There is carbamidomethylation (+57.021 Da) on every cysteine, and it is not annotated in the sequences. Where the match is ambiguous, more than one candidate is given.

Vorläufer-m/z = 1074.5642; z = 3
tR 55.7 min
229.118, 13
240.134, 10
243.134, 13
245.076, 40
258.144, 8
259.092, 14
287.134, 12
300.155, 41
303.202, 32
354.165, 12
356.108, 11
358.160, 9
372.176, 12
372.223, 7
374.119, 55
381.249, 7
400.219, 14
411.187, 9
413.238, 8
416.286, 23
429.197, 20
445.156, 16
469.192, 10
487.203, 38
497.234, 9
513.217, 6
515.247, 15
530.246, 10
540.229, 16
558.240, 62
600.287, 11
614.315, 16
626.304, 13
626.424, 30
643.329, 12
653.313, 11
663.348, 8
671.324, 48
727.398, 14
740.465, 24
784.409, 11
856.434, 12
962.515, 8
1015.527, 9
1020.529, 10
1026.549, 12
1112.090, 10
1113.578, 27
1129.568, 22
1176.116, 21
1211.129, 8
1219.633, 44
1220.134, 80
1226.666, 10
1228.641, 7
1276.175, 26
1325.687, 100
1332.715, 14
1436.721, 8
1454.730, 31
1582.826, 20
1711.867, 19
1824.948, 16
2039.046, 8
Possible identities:
1. ALDEELISGAALDVLEKEPVNCDNPLLGVK: 0.99
Elemental formula: C140H233N35O49S
Calculated monoisotopic mass: 3220.6537 Da
Matched intensity: 85%
From protein: D-isomer specific 2-hydroxyacid dehydrogenase NAD-binding protein (Cthe_0276, A3DC36)
Neutral mass: 3220.671 Da
Peak identities:
- y3, 303.20
- y4, 416.29
- y6, 626.42
- y7, 740.47
- y9, 1015.53
- y10, 1129.57
- y11, 1228.64
- y12, 1325.69
- y12^2, 663.35
- y13, 1454.73
- y14, 1582.83
- y15, 1711.87
- y15^2, 856.43
- y16, 1824.95
- y17^2, 962.52
- y18, 2039.05
- y20^2, 1112.09
- y22^2, 1176.12
- y23^2, 1219.63
- y24^2, 1276.18
- y25^2, 1332.72
- b3, 300.16
- b4, 429.20
- b5, 558.24
- b6, 671.32
- b7, 784.41
- y13-H2O, 1436.72
- y23-NH3^2, 1211.13
- b4-H2O, 411.19
- b5-H2O, 540.23
- b6-H2O, 653.31
- a5, 530.25
- a6, 643.33
- internal LD, 229.12
- internal EK-H2O, 240.13
- internal EL, 243.13
- internal DE, 245.08
- internal EK, 258.14
- internal EE, 259.09
- internal SGAA, 287.13
- internal EEL-H2O, 354.17
- internal DEE-H2O, 356.11
- internal LDE, 358.16
- internal EEL, 372.18
- internal DEE, 374.12
- internal PLLG, 381.25
- internal LDEE, 487.20
- y23^2 iso1, 1220.13

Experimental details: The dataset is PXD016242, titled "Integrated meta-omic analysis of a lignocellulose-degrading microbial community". A cellulose-degrading, methane-producing microbial consortium (SEM1b) enriched from a biogas reactor was grown on spruce cellulose and sampled over its life cycle at eight time points in triplicate flasks. Metaproteomics, with metatranscriptomics and metabolomics, was used to estimate absolute protein and RNA levels and protein-to-RNA ratios per population over time. Protease used: trypsin. Tandem mass spectra were obtained on Q Exactive by means of HCD fragmentation.